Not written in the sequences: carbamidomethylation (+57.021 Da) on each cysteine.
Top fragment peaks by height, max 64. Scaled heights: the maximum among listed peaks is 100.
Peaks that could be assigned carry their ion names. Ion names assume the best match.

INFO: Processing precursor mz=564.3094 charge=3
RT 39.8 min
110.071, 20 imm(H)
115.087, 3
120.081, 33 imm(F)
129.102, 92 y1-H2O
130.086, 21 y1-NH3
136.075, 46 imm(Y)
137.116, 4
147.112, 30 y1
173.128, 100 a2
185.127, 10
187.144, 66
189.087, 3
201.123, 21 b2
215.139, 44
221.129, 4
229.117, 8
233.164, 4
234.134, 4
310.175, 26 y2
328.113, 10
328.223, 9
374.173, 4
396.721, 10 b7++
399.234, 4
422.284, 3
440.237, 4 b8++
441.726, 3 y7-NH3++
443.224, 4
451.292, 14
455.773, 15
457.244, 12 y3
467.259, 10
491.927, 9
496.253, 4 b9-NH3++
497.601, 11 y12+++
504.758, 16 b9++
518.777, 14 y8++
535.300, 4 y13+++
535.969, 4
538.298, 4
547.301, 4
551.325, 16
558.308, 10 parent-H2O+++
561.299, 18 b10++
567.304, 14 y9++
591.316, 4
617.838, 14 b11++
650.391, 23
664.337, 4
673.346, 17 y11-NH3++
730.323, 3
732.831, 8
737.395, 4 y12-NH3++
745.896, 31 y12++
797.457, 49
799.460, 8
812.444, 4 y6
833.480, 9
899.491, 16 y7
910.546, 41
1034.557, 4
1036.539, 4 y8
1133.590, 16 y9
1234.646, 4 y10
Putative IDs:
- SLKQTPHSEIIFYK [very strong, 99%]
Modifications: none | Calculated monoisotopic mass: 1689.9090 Da | Matched intensity: 60% | Backbone bonds with an ion: 12 of 13 | From protein: Set1/Ash2 histone methyltransferase complex subunit ASH2 (ASH2L, Q9UBL3) | Observed mass: 1689.906 Da | Residues whose order the peaks leave open: K3-Q4

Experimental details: Species of origin: Homo sapiens. Experimental condition: extract: whole proteome; method: triplex SILAC (light/medium/heavy), basic reversed-phase fractionation, Q Exactive; silac mix: light lenalidomide 1 uM, medium lenalidomide 10 uM, heavy DMSO; fraction: 08. The digestion used trypsin. Fragment ions were generated by HCD.